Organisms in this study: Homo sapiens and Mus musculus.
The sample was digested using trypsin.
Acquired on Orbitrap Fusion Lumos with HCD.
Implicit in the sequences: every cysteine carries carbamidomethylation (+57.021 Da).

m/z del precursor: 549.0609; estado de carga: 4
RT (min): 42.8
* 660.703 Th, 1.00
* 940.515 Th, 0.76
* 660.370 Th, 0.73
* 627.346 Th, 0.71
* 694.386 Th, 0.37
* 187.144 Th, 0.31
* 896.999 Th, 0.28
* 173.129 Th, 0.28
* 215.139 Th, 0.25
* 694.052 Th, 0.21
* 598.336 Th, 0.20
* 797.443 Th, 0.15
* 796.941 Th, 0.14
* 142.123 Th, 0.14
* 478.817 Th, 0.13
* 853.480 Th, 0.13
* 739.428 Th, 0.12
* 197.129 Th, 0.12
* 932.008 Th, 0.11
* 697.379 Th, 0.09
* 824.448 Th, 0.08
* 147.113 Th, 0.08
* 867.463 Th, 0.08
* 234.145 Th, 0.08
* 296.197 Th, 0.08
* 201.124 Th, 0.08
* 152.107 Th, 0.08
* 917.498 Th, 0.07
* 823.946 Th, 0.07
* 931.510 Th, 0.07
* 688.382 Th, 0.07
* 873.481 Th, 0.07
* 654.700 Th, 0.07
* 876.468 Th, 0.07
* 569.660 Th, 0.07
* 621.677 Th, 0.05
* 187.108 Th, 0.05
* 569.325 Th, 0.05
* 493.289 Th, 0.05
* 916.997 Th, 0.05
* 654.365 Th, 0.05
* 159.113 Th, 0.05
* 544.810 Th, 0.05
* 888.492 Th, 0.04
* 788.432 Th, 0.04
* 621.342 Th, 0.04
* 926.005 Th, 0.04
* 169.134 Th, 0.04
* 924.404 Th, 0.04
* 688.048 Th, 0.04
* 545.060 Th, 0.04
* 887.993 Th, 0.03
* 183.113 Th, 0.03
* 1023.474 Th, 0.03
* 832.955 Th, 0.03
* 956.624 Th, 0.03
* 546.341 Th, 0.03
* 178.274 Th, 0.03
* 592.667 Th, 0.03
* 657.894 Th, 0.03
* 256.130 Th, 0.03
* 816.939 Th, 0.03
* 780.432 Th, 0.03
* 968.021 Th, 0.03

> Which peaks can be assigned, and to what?
y1 147.11, y2 234.15, y9 956.62, y9^2+ 478.82, y12^2+ 657.89, y13^2+ 739.43, y13^3+ 493.29, y14^2+ 796.94, y15^2+ 853.48, y15^3+ 569.33, y16^2+ 897.00, y16^3+ 598.34, y17^2+ 940.52, y17^3+ 627.35, y18^3+ 660.37, y19^3+ 694.05, b2 215.14, b16^2+ 867.46, y14-NH3^2+ 788.43, y16-H2O^2+ 887.99, y16-NH3^2+ 888.49, y17-H2O^2+ 931.51, y17-NH3^2+ 932.01, b2-H2O 197.13, b3-H2O 296.20, a2 187.14, precursor-NH3^4+ 544.81, internal-VS-CO 159.11, internal-TV-CO 173.13, internal-TV-H2O 183.11, internal-VS 187.11, internal-TV 201.12, precursor-NH3^4+ isotope 545.06, y15^3+ isotope 569.66, y18^3+ isotope 660.70, y19^3+ isotope 694.39, y14^2+ isotope 797.44

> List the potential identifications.
LTVSSLDYSRDGLARVILSK [99%]

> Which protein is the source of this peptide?
Rapamycin-insensitive companion of mTOR (RICTOR, Q6R327, Homo sapiens), residues 700 to 719 (shared; other genes: 1).

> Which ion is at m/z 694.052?
m/z 694.052 corresponds to y19^3+, i.e. the last 19 residues (TVSSLDYSRDGLARVILSK), charge 3+.

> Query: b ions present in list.
b2 and b16.